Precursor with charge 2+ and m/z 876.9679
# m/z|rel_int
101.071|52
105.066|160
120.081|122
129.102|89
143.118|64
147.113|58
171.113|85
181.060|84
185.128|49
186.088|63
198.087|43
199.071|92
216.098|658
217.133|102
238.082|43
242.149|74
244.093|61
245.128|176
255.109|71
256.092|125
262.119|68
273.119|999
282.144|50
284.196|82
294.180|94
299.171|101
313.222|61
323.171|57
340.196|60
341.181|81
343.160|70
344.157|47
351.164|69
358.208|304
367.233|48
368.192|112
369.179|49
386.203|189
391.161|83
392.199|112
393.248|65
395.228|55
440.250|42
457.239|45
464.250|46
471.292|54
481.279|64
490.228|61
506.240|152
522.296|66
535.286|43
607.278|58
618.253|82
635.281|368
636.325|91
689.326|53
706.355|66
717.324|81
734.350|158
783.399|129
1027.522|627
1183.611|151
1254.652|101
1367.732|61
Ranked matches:
1) SQGILAGVPFFNEVFK (secure)
Mods: none | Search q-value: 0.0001 | Protein: Nicotinate-nucleotide pyrophosphorylase [carboxylating] (NCU02998, V5IRG7) | Protein positions: 54-69 | Neutral mass: 1751.921 Da
Identified fragments: 273.12 b3, 216.10 b2, 1027.52 y8, 635.28 int(PFFNE), 358.21 a4, 386.20 b4, 245.13 int(PF), 734.35 int(PFFNEV), 506.24 int(PFFN), 1183.61 y10, 783.40 y6, 256.09 b3-NH3, 120.08 imm. F, 392.20 int(PFF), 368.19 b4-H2O, 217.13 int(PF-CO), 299.17 int(QGI), 1254.65 y11, 294.18 y2, 199.07 b2-NH3, 129.10 y1-H2O, 171.11 int(GI), 391.16 int(FNE), 284.20 int(GIL), 242.15 int(LAG), 255.11 b3-H2O, 343.16 int(NEV), 262.12 int(FN), 522.30 y4, 393.25 y3, 481.28 b5-H2O, 143.12 int(GI-CO), 186.09 int(QG), 1367.73 y12, 490.23 int(FNEV), 244.09 int(NE), 147.11 y1, 101.07 imm. Q, 369.18 b4-NH3, 185.13 int(LA), 198.09 b2-H2O

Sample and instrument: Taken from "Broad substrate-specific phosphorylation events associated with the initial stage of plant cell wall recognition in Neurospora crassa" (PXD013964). The sample material stems from Neurospora crassa. The sample: strain: FGSC 2489; genotype: wild type; medium: Vogel's salts, pre-grown on 2% sucrose; treatment: glucomannodextrins; dose: 2 mM; time: 2 minute. Protein cleavage by trypsin. These spectra were measured on Q Exactive.